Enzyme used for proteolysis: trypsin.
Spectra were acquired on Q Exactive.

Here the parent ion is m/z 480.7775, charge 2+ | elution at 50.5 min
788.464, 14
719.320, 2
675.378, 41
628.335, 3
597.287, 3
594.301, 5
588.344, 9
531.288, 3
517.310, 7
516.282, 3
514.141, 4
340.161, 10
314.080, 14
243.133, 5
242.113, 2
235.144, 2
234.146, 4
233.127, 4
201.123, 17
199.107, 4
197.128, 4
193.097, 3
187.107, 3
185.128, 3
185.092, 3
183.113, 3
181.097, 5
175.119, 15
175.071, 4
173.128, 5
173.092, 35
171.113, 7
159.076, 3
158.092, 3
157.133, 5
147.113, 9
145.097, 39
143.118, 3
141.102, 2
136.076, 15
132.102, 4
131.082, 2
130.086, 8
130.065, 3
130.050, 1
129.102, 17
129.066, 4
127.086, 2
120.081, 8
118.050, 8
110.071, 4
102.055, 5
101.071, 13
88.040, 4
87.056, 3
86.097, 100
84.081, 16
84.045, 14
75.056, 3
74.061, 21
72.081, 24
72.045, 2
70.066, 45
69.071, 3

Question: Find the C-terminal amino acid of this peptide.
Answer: R = arginine.

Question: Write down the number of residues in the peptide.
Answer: 9 amino acid residues.

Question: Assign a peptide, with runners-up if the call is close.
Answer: TAISATQIR [99%]

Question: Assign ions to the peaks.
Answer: 86.10 -> immonium L/I | 675.38 -> y6 | 145.10 -> a2 | 173.09 -> b2 | 74.06 -> a1 | 201.12 -> internal-IS | 175.12 -> y1 | 84.05 -> immonium Q-17 | 788.46 -> y7 | 101.07 -> immonium Q | 588.34 -> y5 | 517.31 -> y4 | 173.13 -> internal-IS-28 | 157.13 -> internal-AI-28 | 159.08 -> internal-SA | 183.11 -> internal-IS-18 | 185.13 -> internal-AI | 158.09 -> y1-17 | 131.08 -> internal-SA-28

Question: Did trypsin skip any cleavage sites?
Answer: None present.

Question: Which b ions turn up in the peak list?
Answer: b2.

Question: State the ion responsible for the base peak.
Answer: Assignment for m/z 86.097: immonium L/I, i.e. the immonium ion of leucine or isoleucine.